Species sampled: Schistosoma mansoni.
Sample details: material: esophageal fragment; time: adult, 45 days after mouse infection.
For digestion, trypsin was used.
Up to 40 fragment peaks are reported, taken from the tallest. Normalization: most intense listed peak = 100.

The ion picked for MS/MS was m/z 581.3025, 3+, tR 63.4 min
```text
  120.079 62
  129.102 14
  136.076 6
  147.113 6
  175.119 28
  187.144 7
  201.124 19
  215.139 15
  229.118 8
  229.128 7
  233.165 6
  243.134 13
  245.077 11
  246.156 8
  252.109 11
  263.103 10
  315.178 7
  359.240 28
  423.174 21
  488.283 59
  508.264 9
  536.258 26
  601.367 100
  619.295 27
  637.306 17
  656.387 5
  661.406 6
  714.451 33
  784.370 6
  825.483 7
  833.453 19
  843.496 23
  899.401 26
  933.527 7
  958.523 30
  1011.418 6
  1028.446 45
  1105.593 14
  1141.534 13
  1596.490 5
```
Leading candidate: HNGNLTFDEIIEIAR
Reliability: 99%
Protein match: Large ribosomal subunit protein uL11 (G4V9G5) | Measured neutral mass: 1740.886 Da | Residues the ladder does not order: H1-N2, G3-N4
Interpreted peaks:
- 175.12: y1
- 246.16: y2
- 359.24: y3
- 488.28: y4
- 601.37: y5
- 714.45: y6
- 843.50: y7
- 958.52: y8
- 1105.59: y9
- 252.11: b2
- 423.17: b4
- 536.26: b5
- 637.31: b6
- 784.37: b7
- 899.40: b8
- 1028.45: b9
- 1141.53: b10
- 229.13: y2-NH3
- 825.48: y7-H2O
- 619.30: b6-H2O
- 1011.42: b9-NH3
- 508.26: a5
- 187.14: internal LT-CO
- 215.14: internal LT
- 243.13: internal EI
- 245.08: internal DE
- 263.10: internal FD
- 120.08: imm(F)